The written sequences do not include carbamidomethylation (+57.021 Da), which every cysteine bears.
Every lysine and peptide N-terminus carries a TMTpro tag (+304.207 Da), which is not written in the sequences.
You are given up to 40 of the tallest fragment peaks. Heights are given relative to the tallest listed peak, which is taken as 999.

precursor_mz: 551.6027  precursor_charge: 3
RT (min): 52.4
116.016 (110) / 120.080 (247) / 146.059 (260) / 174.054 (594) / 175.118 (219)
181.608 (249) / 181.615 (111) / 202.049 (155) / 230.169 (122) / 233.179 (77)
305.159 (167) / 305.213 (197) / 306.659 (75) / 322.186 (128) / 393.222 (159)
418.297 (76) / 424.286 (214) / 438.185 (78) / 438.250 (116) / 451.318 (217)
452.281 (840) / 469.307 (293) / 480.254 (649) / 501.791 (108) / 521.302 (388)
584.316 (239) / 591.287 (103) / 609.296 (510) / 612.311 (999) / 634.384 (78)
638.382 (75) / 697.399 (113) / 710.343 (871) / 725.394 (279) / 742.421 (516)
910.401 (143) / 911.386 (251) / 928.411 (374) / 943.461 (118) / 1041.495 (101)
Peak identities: 175.118 = y1, 322.186 = y2, 393.222 = y3, 480.254 = y4, 609.296 = y5, 710.343 = y6, 928.411 = y7, 1041.495 = y8, 452.281 = b1, 612.311 = b2, 725.394 = b3, 943.461 = b4, 305.159 = y2-NH3, 591.287 = y5-H2O, 910.401 = y7-H2O, 911.386 = y7-NH3, 424.286 = a1, 584.316 = a2, 697.399 = a3, 120.080 = immonium F, 305.213 = whole tag
Candidate: FCIW[Dioxidation]TESAFR
Chance of being right: 0.90
Alternatives: -
Modified residues: dioxidation on W4 | Elemental formula: C69[13C]7H110N16[15N]2O21S | Calculated mass: 1651.7989 Da | Protein: Large ribosomal subunit protein uL4 (RPL4, P36578) | Position in protein: 249-258 | Order not fixed by the main ion series: none

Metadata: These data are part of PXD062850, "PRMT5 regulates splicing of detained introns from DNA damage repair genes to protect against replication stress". The sample was taken from Homo sapiens. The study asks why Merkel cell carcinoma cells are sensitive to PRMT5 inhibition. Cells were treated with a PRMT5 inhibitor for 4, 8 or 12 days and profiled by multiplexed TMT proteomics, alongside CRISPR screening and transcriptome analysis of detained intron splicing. Sample details: material: Merkel cell carcinoma cells. Proteins were cut into peptides with trypsin. Instrument used: Orbitrap Eclipse. Fragmentation used: HCD.